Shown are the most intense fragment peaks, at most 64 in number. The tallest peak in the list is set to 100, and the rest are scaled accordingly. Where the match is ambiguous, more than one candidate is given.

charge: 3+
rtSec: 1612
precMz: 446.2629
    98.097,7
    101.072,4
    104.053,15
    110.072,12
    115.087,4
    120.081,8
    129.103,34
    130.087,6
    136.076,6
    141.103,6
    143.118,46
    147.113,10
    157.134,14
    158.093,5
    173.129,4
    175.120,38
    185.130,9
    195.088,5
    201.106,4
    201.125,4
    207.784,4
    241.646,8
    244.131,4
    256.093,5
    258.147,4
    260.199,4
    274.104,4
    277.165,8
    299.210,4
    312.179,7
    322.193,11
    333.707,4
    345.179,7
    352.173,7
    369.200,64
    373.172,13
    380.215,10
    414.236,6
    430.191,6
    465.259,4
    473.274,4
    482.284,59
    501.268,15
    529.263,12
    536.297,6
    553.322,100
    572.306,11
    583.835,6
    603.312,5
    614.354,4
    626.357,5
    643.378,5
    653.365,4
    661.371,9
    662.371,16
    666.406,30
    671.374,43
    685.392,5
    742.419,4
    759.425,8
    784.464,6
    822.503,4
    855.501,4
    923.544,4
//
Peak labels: 110.072 Imm-H, 141.103 b2-18^2+, 143.118 a1, 157.134 IA-28 internal, 158.093 y1-17, 175.120 y1, 185.130 IA internal, 195.088 GH internal, 241.646 y4^2+, 244.131 KD internal, 256.093 DTG-18 internal, 258.147 b4^2+, 274.104 DTG internal, 277.165 y5^2+, 299.210 b2, 312.179 y2, 333.707 y6^2+, 345.179 KDT internal, 352.173 y3-17, 369.200 y3, 373.172 DTGV internal, 414.236 b3, 465.259 y4-17, 482.284 y4, 536.297 y5-17, 553.322 y5, 572.306 b5, 583.835 y11^2+, 643.378 a6, 653.365 b6-18, 666.406 y6, 671.374 b6, 784.464 b7, 822.503 y8, 855.501 b8, 923.544 y9
Assignment: (+57.02)-IKDTGVIALGHR 0.85
Backbone bonds with an ion: 11 of 11; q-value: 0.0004; Observed mass: 1335.767 Da; Order taken from the database: none

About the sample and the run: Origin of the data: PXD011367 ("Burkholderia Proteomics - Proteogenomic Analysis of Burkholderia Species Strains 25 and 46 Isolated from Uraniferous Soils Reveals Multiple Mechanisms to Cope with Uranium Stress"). This sample is of Burkholderia sp. H5.7(2011) origin. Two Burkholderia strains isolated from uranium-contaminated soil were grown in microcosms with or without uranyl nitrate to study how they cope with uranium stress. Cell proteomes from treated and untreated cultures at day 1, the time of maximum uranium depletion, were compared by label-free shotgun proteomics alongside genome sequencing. Conditions of this sample: strain: SRS-46; genome: SAMN08567954; material: cells; treatment: untreated (no uranium); dose: 0 µM uranium; time: 1 day; medium: 4 M medium with 0.04% yeast extract. Digest: trypsin. The mass spectrometer used for acquisition was Q Exactive.